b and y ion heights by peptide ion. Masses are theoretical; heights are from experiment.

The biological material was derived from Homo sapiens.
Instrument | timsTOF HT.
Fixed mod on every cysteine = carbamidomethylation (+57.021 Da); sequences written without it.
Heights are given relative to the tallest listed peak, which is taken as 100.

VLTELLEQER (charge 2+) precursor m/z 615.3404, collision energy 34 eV
304.162 42 y2
314.207 50 b3
432.220 100 y3
561.263 33 y4
669.418 27 b6
674.347 75 y5
787.431 71 y6
916.473 71 y7
1017.521 59 y8
1130.605 43 y9

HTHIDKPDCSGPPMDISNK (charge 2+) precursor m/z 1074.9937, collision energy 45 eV
348.188 17 y3
489.257 28 b4
604.284 100 b5
732.379 47 b6
1545.704 47 y14

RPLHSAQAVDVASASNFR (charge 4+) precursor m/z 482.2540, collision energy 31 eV
367.245 100 b3
504.304 97 b4
591.336 71 b5
594.299 40 y5
681.331 94 y6
861.469 55 b8

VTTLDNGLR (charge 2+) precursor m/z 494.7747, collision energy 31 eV
345.224 33 y3
459.267 27 y4
574.294 36 y5
687.378 100 y6
788.426 81 y7
889.474 24 y8

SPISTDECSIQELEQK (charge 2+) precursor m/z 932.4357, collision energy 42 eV
385.208 82 b4
486.256 87 b5
601.283 100 b6
730.325 75 b7
1263.589 42 y10

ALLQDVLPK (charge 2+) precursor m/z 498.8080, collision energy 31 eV
244.166 47 y2
357.250 92 y3
456.318 60 y4
541.298 53 b5
571.345 44 y5
699.404 75 y6
753.451 35 b7
812.488 100 y7

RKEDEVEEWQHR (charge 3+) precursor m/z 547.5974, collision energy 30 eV
312.178 72 y2
440.236 63 y3
529.273 60 b4
626.316 53 y4
658.315 100 b5
755.358 63 y5
757.384 92 b6
884.401 42 y6
1015.469 44 b8

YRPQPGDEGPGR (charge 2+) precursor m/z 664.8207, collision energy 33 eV
320.172 47 b2
386.215 84 y4
515.257 64 y5
814.384 100 b7
1009.470 33 y10

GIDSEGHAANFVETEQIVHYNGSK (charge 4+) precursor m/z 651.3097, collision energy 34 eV
550.244 71 b11^2
568.273 31 y5
587.796 49 y10^2
702.841 41 y12^2
705.331 22 y6
752.376 46 y13^2
804.400 46 y7
838.369 31 b9
918.450 41 y16^2
952.412 100 b10
1099.480 35 b11
1174.585 33 y10
1275.633 49 y11

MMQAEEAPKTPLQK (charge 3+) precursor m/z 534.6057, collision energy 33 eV
485.308 100 y4
506.295 85 y9^2
606.335 46 y11^2
670.364 47 y12^2
714.451 67 y6
811.504 77 y7
882.541 23 y8
1211.663 61 y11

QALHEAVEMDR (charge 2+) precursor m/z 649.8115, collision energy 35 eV
720.334 64 y6
849.377 83 y7
986.436 44 y8
1009.477 100 b9
1099.520 84 y9

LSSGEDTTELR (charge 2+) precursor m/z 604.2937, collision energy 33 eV
518.293 57 y4
734.368 100 y6
920.432 67 y8
1007.464 43 y9
1094.496 30 y10

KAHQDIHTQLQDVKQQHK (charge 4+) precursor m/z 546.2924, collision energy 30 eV
384.230 91 y6^2
530.270 78 b9^2
540.289 84 y4
580.284 30 b5
586.812 73 b10^2
668.384 46 y5
676.868 100 y11^2
693.368 44 b6
708.355 76 b12^2
745.397 59 y12^2
830.427 33 b7